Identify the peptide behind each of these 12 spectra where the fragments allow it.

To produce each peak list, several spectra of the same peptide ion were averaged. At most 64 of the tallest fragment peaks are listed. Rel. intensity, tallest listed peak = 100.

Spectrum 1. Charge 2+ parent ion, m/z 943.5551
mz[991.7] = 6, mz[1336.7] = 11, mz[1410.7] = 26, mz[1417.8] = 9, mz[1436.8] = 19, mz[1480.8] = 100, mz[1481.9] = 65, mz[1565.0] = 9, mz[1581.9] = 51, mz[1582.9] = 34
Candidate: [iTRAQ8plex]-TPMVYLNNVVK[iTRAQ8plex] [0.60]; or none of these [0.40]
Peak labels: 1480.8 [y10]; 1481.9 [y10 isotope]; 1336.7 [b9]; 1417.8 [b10-H2O]; 991.7 [b6-H2O]

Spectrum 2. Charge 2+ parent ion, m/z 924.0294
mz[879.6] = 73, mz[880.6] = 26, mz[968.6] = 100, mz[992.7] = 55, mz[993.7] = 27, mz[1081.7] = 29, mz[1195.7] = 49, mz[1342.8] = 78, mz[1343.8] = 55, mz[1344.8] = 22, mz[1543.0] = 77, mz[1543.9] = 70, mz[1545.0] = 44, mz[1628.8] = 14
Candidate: [iTRAQ8plex]-TVFNILGPMLNPAR [0.90]
Protein's organism: Arabidopsis thaliana
Peak labels: 968.6 [y9]; 1342.8 [y12]; 879.6 [b5]; 1343.8 [y12 isotope]; 992.7 [b6]; 1195.7 [y11]; 1081.7 [y10]; 993.7 [b6 isotope]; 880.6 [b5 isotope]

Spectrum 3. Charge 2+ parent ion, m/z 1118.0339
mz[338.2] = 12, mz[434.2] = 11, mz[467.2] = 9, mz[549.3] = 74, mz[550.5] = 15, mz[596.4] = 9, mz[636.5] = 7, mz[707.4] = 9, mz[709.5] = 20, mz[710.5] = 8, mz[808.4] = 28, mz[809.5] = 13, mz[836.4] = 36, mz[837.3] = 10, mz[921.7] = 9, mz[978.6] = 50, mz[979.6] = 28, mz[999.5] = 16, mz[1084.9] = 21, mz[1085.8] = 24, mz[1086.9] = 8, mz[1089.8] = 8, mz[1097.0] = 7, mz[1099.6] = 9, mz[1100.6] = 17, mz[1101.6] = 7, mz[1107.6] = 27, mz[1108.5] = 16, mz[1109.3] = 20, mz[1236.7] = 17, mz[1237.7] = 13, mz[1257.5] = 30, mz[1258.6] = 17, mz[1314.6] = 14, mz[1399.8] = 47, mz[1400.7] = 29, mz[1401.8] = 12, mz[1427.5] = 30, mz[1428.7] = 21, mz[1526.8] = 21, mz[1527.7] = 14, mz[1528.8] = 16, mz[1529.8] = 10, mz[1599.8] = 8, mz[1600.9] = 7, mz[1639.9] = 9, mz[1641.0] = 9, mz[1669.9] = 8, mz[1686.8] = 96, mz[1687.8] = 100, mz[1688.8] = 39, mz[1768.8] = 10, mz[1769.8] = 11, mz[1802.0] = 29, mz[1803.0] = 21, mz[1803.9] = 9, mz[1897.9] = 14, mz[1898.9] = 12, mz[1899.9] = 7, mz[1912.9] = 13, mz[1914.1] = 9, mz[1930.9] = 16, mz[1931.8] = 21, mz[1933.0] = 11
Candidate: [iTRAQ8plex]-EDSAEYEEGIVLEEYR [0.99]
Peak labels: 1687.8 [y14 isotope]; 1686.8 [y14]; 549.3 [b2]; 978.6 [y8]; 1399.8 [y11]; 836.4 [b5]; 1257.5 [b8]; 1427.5 [b10]; 1400.7 [y11 isotope]; 1802.0 [y15]; 979.6 [y8 isotope]; 808.4 [y6 or a5]; 1107.6 [y9]; 1803.0 [y15 isotope]; 1428.7 [b10 isotope]; 1526.8 [b11]; 709.5 [y5]; 1109.3 [precursor-H2O^2+]; 1100.6 [a7]; 1258.6 [b8 isotope]; 1236.7 [y10]; 999.5 [b6]; 1528.8 [y12]; 1108.5 [y9 isotope]; 550.5 [b2 isotope]; 1527.7 [b11 isotope]; 1897.9 [b14]; 1314.6 [b9]; 1237.7 [y10 isotope]; 338.2 [y2]; 1898.9 [b14 isotope]; 1769.8 [b13 isotope]; 434.2 [b1]; 1529.8 [y12 isotope]; 837.3 [b5 isotope]; 1768.8 [b13]; 596.4 [y4]; 707.4 [b4]; 467.2 [y3]; 921.7 [y7]; 1641.0 [b12 isotope]; 1639.9 [b12]; 1599.8 [y13]; 710.5 [y5 isotope]; 1669.9 [y14-NH3]; 1089.8 [y9-H2O]; 636.5 [b3]; 1600.9 [y13 isotope]

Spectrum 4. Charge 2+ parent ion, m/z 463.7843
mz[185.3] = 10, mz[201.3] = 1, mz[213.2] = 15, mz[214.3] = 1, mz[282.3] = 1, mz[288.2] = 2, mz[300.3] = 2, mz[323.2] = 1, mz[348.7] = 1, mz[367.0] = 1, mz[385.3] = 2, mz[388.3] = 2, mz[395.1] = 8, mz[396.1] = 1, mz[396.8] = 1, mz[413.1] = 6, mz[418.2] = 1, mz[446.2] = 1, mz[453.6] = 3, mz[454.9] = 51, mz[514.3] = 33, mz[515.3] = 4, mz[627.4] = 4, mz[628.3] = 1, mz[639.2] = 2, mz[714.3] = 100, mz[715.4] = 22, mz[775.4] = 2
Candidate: [iTRAQ8plex]-GGVPVPP [0.55]; or none of these [0.45]
Peak labels: 714.3 [b5]; 454.9 [precursor-H2O^2+]; 715.4 [b5 isotope]; 213.2 [y2]

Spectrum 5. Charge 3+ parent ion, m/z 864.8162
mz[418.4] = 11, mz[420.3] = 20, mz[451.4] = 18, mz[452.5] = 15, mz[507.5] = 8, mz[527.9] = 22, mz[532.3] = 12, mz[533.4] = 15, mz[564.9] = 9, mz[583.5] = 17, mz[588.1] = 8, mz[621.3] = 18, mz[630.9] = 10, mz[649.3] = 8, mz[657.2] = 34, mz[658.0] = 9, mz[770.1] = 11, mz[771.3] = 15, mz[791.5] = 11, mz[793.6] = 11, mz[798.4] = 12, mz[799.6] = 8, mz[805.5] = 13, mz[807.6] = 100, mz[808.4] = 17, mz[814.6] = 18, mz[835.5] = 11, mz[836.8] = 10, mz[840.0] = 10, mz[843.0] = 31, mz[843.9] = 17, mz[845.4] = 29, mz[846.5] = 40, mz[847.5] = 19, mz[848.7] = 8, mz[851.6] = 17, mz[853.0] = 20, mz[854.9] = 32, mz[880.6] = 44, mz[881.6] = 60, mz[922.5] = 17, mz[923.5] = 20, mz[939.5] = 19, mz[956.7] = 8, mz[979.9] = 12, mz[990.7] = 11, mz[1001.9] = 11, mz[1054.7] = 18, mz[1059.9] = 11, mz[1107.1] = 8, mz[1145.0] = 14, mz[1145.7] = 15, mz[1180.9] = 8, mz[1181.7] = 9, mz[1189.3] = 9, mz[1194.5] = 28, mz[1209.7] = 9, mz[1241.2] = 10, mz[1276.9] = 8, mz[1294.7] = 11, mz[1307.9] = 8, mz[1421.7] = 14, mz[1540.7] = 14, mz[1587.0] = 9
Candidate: [iTRAQ8plex]-DIPSGGIIALADADVPTSGSK[iTRAQ8plex] [0.90]
Protein's organism: Arabidopsis thaliana
Peak labels: 807.6 [b14^2+]; 881.6 [y15^2+]; 880.6 [y6]; 657.2 [b11^2+]; 420.3 [b1]; 621.3 [b10^2+]; 451.4 [y1]; 583.5 [y9^2+]; 533.4 [b2]; 990.7 [b18-H2O^2+]

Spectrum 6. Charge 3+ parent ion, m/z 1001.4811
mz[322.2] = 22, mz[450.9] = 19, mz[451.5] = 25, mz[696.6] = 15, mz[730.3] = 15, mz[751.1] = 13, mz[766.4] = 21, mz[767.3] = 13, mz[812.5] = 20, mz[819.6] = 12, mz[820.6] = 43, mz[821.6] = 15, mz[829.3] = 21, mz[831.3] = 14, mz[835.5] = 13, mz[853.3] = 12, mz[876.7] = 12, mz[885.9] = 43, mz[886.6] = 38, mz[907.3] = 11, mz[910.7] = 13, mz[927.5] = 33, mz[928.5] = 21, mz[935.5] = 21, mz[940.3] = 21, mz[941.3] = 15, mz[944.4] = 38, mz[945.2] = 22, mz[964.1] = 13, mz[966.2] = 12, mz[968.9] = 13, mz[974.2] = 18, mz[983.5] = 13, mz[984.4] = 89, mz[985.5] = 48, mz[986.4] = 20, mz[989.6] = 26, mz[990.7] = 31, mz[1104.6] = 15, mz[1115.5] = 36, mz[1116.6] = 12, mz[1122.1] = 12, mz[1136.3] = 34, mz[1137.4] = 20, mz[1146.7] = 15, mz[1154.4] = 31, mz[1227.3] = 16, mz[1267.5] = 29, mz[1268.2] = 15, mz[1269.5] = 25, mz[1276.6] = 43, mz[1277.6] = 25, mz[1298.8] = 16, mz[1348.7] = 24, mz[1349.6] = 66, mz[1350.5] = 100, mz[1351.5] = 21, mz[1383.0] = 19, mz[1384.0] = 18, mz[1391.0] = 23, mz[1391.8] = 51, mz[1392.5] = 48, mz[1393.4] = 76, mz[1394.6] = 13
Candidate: [iTRAQ8plex]-C[Carbamidomethyl]SDVSSTIDSSLTMVMGDDM[Oxidation]VK[iTRAQ8plex] [0.90]
Protein's organism: Arabidopsis thaliana
Peak labels: 984.4 [y6]; 985.5 [y6 isotope]; 1276.6 [b21^2+]; 885.9 [b14-H2O^2+]; 820.6 [b13-H2O^2+]; 944.4 [b15^2+]; 1115.5 [y7]; 927.5 [y5]; 1267.5 [b21-H2O^2+]; 1269.5 [b9 or y21^2+]; 935.5 [b15-H2O^2+]; 766.4 [b4]; 940.3 [b6]; 829.3 [b13^2+]; 928.5 [y5 isotope]; 812.5 [y4]; 1227.3 [b20^2+]; 941.3 [b6 isotope]; 767.3 [b4 isotope]; 1116.6 [y7 isotope]; 853.3 [b5]

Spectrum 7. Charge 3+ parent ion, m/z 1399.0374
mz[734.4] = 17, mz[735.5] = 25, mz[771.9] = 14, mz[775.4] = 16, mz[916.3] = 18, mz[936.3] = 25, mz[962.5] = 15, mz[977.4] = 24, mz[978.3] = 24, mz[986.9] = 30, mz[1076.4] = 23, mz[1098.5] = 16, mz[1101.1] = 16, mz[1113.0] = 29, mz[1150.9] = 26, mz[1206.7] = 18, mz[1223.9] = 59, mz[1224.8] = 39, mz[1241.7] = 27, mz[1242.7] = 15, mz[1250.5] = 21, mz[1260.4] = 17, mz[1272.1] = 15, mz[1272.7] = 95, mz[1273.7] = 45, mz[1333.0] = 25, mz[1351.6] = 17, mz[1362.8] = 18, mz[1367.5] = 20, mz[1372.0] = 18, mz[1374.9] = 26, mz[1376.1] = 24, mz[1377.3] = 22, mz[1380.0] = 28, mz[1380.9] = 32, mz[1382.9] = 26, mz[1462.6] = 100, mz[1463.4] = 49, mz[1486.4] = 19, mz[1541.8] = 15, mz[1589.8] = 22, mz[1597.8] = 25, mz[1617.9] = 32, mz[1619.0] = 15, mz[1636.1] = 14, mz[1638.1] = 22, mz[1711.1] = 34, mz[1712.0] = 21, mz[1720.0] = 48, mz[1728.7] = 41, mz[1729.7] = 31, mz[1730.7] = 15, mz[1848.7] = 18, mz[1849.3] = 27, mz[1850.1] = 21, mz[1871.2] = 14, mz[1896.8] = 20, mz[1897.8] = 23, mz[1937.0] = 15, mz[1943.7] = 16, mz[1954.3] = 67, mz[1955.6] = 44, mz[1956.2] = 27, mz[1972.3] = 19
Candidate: [iTRAQ8plex]-K[iTRAQ8plex]AESSLPGYEEATPMVFC[Carbamidomethyl]GLFPVDADQFPDLR [0.90]
Protein's organism: Arabidopsis thaliana
Peak labels: 1462.6 [b21^2+]; 1272.7 [y11]; 1954.3 [b30^2+]; 1223.9 [b17^2+]; 1273.7 [y11 isotope]; 1711.1 [b26^2+]; 1617.9 [b24^2+]; 986.9 [b13^2+]; 1113.0 [y19^2+]; 936.3 [b12^2+]; 1076.4 [y9]; 1589.8 [y14]; 1896.8 [y16 or b29^2+]; 1486.4 [y26^2+]; 1848.7 [b28^2+]; 1206.7 [b6-H2O]; 775.4 [y6]; 1541.8 [b9]; 1871.2 [b12]

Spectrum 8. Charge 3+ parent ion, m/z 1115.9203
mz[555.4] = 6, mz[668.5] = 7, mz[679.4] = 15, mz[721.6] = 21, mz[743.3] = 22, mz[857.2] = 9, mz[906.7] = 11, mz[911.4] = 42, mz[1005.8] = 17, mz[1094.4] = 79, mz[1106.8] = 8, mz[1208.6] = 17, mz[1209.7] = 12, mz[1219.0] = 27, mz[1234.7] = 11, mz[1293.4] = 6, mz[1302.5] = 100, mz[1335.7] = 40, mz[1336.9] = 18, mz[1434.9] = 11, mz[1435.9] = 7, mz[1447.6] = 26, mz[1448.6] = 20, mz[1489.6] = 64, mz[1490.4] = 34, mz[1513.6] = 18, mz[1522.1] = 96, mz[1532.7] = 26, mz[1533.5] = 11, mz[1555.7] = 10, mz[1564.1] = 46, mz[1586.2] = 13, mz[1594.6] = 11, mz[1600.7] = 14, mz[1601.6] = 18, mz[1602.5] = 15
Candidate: [iTRAQ8plex]-MC[Carbamidomethyl]M[Oxidation]PAPTVEQFVEAVTETVLANK[iTRAQ8plex]R [0.50]; or [iTRAQ8plex]-M[Oxidation]C[Carbamidomethyl]MPAPTVEQFVEAVTETVLANK[iTRAQ8plex]R [0.40]
Too few site-determining ions to place the modification firmly.
Protein's organism: Arabidopsis thaliana
Peak labels for the leading candidate: 1302.5 [y21^2+]; 911.4 [b5]; 1335.7 [y9]; 1447.6 [b10-H2O]; 743.3 [b3]; 721.6 [y3]; 1448.6 [b10-H2O isotope]; 1336.9 [y9 isotope]; 1208.6 [b8]; 1586.2 [b23^2+]; 1209.7 [b8 isotope]; 1234.7 [y8]; 1434.9 [y10]; 668.5 [y9^2+]; 1435.9 [y10 isotope]; 555.4 [b7^2+]; 1293.4 [y21-H2O^2+]

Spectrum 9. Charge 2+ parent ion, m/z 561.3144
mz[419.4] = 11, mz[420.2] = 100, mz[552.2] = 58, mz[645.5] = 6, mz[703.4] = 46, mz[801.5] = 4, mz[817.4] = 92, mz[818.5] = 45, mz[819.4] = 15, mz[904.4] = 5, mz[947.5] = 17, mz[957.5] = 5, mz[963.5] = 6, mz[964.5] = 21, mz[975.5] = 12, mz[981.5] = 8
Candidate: [iTRAQ8plex]-DGASGGVVR [0.85]; or none of these [0.15]
Protein's organism: Arabidopsis thaliana
Peak labels: 420.2 [b1]; 552.2 [precursor-H2O^2+]; 947.5 [b8]; 645.5 [y7]

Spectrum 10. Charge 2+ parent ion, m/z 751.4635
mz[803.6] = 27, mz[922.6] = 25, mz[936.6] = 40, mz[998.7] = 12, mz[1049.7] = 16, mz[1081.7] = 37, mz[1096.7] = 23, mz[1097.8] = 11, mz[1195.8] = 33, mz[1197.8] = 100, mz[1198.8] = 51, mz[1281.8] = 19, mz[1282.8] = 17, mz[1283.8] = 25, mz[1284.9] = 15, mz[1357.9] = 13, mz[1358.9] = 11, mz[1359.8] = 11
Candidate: [iTRAQ8plex]-TVNLAFTK[iTRAQ8plex] [0.90]
Protein's organism: Arabidopsis thaliana
Peak labels: 803.6 [b5]; 922.6 [a6]; 1096.7 [y7]; 1097.8 [y7 isotope]

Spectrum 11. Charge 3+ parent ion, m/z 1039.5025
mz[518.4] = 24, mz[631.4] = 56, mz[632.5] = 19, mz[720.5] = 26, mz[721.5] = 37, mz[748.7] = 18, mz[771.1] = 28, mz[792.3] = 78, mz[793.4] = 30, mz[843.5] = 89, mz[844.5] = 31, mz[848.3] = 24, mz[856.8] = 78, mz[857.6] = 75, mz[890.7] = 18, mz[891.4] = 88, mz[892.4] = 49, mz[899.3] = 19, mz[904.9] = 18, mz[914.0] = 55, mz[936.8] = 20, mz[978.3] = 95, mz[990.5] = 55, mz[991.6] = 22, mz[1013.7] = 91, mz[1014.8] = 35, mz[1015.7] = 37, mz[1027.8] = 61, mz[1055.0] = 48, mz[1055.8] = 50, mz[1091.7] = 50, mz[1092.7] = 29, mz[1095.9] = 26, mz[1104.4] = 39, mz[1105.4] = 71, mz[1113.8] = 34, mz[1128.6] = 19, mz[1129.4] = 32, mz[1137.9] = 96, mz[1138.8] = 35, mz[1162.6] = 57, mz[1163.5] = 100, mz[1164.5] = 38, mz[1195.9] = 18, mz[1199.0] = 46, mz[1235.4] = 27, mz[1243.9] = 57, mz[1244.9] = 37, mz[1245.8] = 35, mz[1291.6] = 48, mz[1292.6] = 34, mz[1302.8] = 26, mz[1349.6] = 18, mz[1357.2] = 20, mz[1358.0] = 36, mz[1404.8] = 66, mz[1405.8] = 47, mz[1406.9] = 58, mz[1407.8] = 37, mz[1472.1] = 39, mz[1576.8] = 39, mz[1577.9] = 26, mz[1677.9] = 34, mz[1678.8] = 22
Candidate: [iTRAQ8plex]-VNLPN[Deamidated]GDMVGHTGDIEATVVAC[Carbamidomethyl]EAADR [0.98]
Protein's organism: Arabidopsis thaliana
Peak labels: 1163.5 [b20^2+]; 1137.9 [y22^2+]; 978.3 [b16^2+]; 1013.7 [b17^2+]; 843.5 [b5]; 891.4 [y8]; 856.8 [b14^2+]; 792.3 [y7]; 1404.8 [y13]; 1243.9 [y24^2+]; 1162.6 [y11]; 631.4 [b3]; 990.5 [y9]; 1091.7 [y10]; 892.4 [y8 isotope]; 1291.6 [y12]; 1405.8 [y13 isotope]; 1199.0 [b21^2+]; 1576.8 [y15]; 1472.1 [b26^2+]; 721.5 [y6]; 1015.7 [b7]; 1677.9 [y16]; 1113.8 [b19^2+]; 1292.6 [y12 isotope]; 844.5 [b5 isotope]; 793.4 [y7 isotope]; 1092.7 [y10 isotope]; 771.1 [b12^2+]; 1302.8 [b10]; 1577.9 [y15 isotope]; 720.5 [b11^2+]; 848.3 [b14-H2O^2+ or b14-NH3^2+]; 518.4 [b2]; 991.6 [y9 isotope]; 1678.8 [y16 isotope]; 936.8 [y18^2+]; 1357.2 [y26^2+]; 1128.6 [b8-H2O or y22-H2O^2+]; 632.5 [b3 isotope]

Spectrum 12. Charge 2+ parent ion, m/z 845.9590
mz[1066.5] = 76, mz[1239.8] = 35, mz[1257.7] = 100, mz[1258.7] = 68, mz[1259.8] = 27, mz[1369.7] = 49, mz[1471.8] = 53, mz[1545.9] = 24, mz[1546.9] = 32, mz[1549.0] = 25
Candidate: [iTRAQ8plex]-EGFEGEISSK[iTRAQ8plex] [0.60]; or none of these [0.40]
Peak labels: 1257.7 [y9]; 1066.5 [b7]; 1258.7 [y9 isotope]

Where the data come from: The sample analysed here came from Arabidopsis thaliana. Method used for fragmentation: CID. Fragments were measured at unit resolution, so match them within 0.5 m/z.